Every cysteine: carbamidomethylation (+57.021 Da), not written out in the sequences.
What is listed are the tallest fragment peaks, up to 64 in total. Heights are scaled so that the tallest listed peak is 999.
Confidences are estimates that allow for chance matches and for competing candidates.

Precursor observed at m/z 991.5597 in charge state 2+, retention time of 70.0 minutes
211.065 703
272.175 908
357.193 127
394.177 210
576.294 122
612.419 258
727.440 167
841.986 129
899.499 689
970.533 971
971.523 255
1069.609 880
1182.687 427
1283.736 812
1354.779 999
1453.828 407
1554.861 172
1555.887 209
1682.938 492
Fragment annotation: 272.175 y2 +PR; 612.419 y5 +VLK; 727.440 y6 +D; 899.499 y8 +GD; 970.533 y9 +A; 1069.609 y10 +V; 1182.687 y11 +L; 1283.736 y12 +T; 1354.779 y13 +A; 1453.828 y14 +V; 1554.861 y15 +T; 1682.938 y17 +GA; 841.986 y17++; 357.193 b3 +WIG
Best hit: WIGATVATLVAGDDVLKPR [firm, 99%]
Modifications: none; Formula: C90H148N24O26; Precursor mass error: +2.6 ppm; Intensity explained: 83%; Organism: Brucella abortus; Observed mass: 1981.105 Da

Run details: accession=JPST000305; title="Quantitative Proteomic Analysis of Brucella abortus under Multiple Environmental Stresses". The biological material was derived from Brucella abortus. Sample conditions: strain: 104-M; material: cells. Proteolysis was carried out with trypsin. MS used: Q Exactive.